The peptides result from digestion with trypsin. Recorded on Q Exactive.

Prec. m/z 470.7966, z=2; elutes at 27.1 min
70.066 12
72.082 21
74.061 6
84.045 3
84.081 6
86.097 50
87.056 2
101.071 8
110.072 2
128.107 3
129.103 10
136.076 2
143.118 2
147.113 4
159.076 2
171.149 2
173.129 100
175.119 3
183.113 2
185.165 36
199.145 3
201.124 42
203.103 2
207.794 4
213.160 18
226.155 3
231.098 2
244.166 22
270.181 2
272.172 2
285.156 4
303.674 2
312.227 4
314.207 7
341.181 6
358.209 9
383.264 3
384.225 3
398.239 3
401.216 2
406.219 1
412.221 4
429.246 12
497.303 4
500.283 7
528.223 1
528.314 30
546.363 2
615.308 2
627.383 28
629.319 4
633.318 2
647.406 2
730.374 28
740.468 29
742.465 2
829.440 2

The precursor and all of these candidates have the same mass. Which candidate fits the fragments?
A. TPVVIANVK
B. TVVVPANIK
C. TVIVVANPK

The answer is C. b and y ions matched: 1 for A, 3 for B and 9 for C.

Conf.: very strong
Ions assigned: 70.066 immonium P, 72.082 immonium V, 74.061 a1+, 84.081 immonium K-NH3, 86.097 immonium L/I, 87.056 immonium N, 129.103 y1-H2O+, 147.113 y1+, 171.149 int. VV-CO, 173.129 a2+, 183.113 b2-H2O+, 185.165 int. VI-CO, 199.145 int. VV, 201.124 b2+, 213.160 int. VI, 226.155 y2-H2O+, 244.166 y2+, 270.181 int. VVA, 285.156 int. VAN, 312.227 int. VIV, 314.207 b3+, 341.181 y3-NH3+, 358.209 y3+, 383.264 int. IVVA, 384.225 int. VVAN, 412.221 y4-NH3+, 429.246 y4+, 528.314 y5+, 627.383 y6+, 740.468 y7+